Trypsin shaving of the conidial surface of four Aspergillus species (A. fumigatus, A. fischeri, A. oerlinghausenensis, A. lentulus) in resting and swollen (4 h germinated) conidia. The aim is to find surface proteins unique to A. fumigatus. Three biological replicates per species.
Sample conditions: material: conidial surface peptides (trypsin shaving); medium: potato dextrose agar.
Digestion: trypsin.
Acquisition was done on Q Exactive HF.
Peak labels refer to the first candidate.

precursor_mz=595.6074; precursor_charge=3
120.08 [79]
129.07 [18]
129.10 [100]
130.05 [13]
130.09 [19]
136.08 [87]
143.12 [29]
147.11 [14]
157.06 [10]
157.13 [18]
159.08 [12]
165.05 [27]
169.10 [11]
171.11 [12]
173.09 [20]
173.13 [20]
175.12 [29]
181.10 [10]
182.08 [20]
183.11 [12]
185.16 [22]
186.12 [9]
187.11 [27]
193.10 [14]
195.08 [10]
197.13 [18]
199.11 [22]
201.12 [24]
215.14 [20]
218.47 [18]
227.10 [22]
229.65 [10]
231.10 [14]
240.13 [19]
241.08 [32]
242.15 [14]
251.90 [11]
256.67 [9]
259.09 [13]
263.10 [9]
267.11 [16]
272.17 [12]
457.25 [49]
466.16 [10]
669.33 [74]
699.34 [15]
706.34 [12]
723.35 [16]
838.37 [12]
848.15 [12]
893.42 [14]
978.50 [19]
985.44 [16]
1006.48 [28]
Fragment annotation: {"175.12": "y(1) +R", "457.25": "y(4) +PNA", "723.35": "y(6) +EH", "985.44": "y(8) +FD", "699.34": "y(12)^2", "259.09": "b(2) +EE", "241.08": "b(2)-18", "231.10": "a(2)", "120.08": "imm(F)"}
Possible peptides: {"EEEEAIVFDEHPNAR": "confident, 99%"}
Chemical formula: C76H113N21O29; Calculated mass: 1783.8013 Da; Error: -0.5 ppm; Peptide ends: one end was not made by the enzyme